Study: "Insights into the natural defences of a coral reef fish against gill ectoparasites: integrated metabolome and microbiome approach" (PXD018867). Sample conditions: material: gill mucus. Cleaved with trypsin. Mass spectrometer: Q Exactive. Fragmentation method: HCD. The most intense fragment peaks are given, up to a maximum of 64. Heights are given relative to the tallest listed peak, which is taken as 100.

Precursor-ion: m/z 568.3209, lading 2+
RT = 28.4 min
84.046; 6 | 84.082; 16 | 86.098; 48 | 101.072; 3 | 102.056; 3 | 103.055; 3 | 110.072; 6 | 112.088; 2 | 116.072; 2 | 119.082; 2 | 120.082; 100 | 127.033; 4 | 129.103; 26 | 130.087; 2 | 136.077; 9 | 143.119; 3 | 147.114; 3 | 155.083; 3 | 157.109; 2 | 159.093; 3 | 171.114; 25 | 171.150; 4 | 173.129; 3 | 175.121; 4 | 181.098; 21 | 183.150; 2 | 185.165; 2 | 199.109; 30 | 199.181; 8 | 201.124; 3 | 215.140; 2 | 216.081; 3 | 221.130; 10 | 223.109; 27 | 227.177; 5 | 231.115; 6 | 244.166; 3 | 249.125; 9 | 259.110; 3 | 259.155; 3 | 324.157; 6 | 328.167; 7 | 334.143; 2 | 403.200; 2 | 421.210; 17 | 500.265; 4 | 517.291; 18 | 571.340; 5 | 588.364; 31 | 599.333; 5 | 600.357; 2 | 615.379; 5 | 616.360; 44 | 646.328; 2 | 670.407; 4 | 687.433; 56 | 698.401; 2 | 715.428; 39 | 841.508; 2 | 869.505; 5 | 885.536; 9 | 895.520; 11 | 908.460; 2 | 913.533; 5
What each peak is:
imm. F	120.082
a6	687.433
b5	616.360
b6	715.428
a5	588.364
y2	223.109
b4	517.291
y4	421.210
b8-H2O	895.520
a8	885.536
y3	324.157
b5-NH3	599.333
b8	913.533
b4-NH3	500.265
b6-NH3	698.401
y4-H2O	403.200
imm. R-NH3	112.088
Candidates, best first:
#1 RFVNVVPTFG (firm)
Modifications: none
Chemical formula: C54H82N14O13
Calculated monoisotopic mass: 1134.6186 Da
Matched intensity: 54%
Backbone bonds with an ion: 5 of 9
Cleavage: one end was not made by the enzyme